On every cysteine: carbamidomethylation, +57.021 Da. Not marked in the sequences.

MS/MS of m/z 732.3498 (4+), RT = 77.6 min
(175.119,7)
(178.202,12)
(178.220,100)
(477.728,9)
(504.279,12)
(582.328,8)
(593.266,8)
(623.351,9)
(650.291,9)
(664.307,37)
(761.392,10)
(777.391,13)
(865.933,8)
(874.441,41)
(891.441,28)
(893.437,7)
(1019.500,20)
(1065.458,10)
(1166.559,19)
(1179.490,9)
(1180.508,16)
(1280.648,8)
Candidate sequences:
1) ETGHVSGPDGQNPEK[GG]IFQNLCDITR | probable, 90%
Monoisotopic mass: 2925.3675 Da
Precursor error: +0.9 ppm
Protein's organism: Homo sapiens
Neutral mass: 2925.370 Da
Assigned peaks: 175.119 -> y1+; 504.279 -> y4+; 593.266 -> b6-H2O+; 650.291 -> b7-H2O+; 664.307 -> y5+; 761.392 -> y11++; 777.391 -> y6+; 865.933 -> y13-NH3++; 874.441 -> y13++; 891.441 -> y7+; 1019.500 -> y8+; 1065.458 -> b11+; 1166.559 -> y9+; 1179.490 -> b12+

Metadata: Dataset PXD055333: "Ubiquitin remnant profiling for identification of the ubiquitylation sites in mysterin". This sample is of Homo sapiens origin. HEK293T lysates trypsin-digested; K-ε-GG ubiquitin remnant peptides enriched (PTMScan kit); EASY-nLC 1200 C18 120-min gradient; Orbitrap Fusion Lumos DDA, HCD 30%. Sample conditions: strain: HEK293T; material: cells; genotype: mysterin RING finger mutant (H4014N) overexpression; extract: K-ε-GG ubiquitin remnant peptide enrichment. Cleaved with trypsin. Recorded with HCD fragmentation (instrument: Orbitrap Fusion Lumos).